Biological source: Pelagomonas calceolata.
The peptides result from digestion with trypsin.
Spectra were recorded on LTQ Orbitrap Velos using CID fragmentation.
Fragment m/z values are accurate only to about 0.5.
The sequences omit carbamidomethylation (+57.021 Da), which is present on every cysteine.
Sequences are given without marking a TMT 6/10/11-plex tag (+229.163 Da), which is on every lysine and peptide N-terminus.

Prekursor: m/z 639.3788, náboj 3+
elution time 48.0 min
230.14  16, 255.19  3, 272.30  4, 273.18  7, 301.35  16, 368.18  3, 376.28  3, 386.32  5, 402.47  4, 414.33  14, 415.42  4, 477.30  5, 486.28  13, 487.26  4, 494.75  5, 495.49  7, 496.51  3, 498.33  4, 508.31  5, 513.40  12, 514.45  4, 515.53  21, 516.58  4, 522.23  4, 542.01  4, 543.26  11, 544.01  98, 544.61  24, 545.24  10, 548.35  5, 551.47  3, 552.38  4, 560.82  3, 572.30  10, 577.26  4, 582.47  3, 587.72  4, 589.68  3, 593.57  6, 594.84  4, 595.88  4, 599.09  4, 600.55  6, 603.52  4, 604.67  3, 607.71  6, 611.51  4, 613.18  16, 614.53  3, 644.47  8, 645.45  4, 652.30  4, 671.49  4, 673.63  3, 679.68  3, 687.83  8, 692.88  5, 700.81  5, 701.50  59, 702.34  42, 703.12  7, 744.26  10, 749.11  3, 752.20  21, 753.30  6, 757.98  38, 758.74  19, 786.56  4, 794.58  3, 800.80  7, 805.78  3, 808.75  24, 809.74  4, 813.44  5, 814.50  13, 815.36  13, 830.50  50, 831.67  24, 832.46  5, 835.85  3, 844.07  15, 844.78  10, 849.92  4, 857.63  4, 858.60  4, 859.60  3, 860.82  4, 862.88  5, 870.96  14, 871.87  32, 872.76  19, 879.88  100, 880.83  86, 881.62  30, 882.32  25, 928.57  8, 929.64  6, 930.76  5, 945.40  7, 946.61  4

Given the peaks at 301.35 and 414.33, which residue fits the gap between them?
Measured gap 112.98 versus residue mass 113.08: a match to leucine or isoleucine (L/I).

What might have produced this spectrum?
AIVTKDGEELLNR
Reliability: 99%

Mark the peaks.
y_3 +LNR	402.47
y_4 +L	515.53
y_5 +E	644.47
y_7 +GE	830.50
y_11^2	752.20
y_12^2 +I	808.75
b_1 +A	301.35
b_2 +I	414.33
b_3 +V	513.40
b_4 +T	614.53
b_6^2 +KD	544.01
b_7^2 +G	572.30
b_9^2 +EE	701.50
b_10^2 +L	757.98
b_11^2 +L	814.50
b_12^2 +N	871.87
y_8-NH3	928.57
b_2 M+1	415.42
b_3 M+1	514.45
y_4 M+1	516.58
y_5 M+1	645.45
y_7 M+1	831.67

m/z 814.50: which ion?
At m/z 814.50 the ion is b_11^2, which denotes the first 11 residues (AIVTKDGEELL), charge 2+.

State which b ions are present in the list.
b1, b2, b3, b4, b6, b7, b9, b10, b11 and b12.

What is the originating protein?
Gfo/Idh/MocA-like oxidoreductase N-terminal domain-containing protein (PCAL00307_LOCUS3694, A0A7S4E429), residues 359 to 371; the same sequence is also encoded elsewhere (other genes: 2).

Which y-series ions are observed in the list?
y3, y4, y5, y7, y11 and y12.